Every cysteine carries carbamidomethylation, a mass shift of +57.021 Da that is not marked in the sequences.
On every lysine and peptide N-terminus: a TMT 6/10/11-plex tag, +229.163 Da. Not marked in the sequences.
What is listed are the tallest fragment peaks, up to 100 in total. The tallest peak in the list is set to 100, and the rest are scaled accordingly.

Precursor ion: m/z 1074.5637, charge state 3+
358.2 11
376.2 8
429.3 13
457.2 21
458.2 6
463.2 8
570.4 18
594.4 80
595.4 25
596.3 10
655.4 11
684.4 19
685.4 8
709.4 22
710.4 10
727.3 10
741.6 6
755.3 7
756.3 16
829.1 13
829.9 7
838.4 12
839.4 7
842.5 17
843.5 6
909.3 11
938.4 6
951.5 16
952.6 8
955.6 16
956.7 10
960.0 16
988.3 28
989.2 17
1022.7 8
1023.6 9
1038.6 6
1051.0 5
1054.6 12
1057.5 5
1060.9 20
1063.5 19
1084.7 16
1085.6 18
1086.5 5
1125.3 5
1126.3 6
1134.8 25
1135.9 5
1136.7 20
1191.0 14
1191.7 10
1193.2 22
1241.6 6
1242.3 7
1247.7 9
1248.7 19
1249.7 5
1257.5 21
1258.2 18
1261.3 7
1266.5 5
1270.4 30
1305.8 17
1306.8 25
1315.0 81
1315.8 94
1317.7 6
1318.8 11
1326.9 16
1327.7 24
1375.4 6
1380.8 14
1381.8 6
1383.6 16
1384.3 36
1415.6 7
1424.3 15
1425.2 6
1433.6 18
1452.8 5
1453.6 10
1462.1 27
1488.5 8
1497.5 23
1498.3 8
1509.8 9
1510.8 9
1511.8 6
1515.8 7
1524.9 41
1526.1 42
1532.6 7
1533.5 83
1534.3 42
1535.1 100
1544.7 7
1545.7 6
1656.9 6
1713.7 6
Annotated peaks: 358.2 b2, 376.2 y1, 429.3 a3, 457.2 b3, 458.2 b3+i, 463.2 y2, 570.4 b4, 594.4 y3, 595.4 y3+i, 684.4 b5, 685.4 b5+i, 709.4 y4, 710.4 y4+i, 741.6 b6, 829.1 y11^2, 838.4 y5, 839.4 y5+i, 842.5 b7, 843.5 b7+i, 909.3 y12^2, 951.5 y6, 952.6 y6+i, 955.6 b8, 956.7 b8+i, 960.0 y13^2, 988.3 y14^2, 1084.7 b9, 1191.0 y17^2, 1247.7 b10, 1257.5 b20^2, 1305.8 b21-18^2, 1315.0 b21^2, 1317.7 y20-18^2, 1326.9 y20^2, 1383.6 y21^2, 1452.8 y9, 1509.8 y10, 1510.8 y10+i, 1656.9 y11
Top candidate: AGVLNGTLEYGTCFGGSKLEDMSK [almost certain]
Mods: only the fixed ones
Chemical formula: C132[13C]12H232N31[15N]3O44S2
Bond coverage: 20 of 23
Protein match: DNA-directed RNA polymerase III subunit RPC2 (RET1, P22276)
Position in protein: 966-989
Organism: Saccharomyces cerevisiae
Neutral mass: 3220.669 Da

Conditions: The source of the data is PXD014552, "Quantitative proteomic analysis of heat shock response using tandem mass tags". Sample: Saccharomyces cerevisiae. The sample: run type: fraction series; method: TMT 2-plex, multinotch SPS-MS3, Orbitrap Fusion; fraction: super-fraction 11. Fragments were measured at unit resolution, so match them within 0.5 m/z.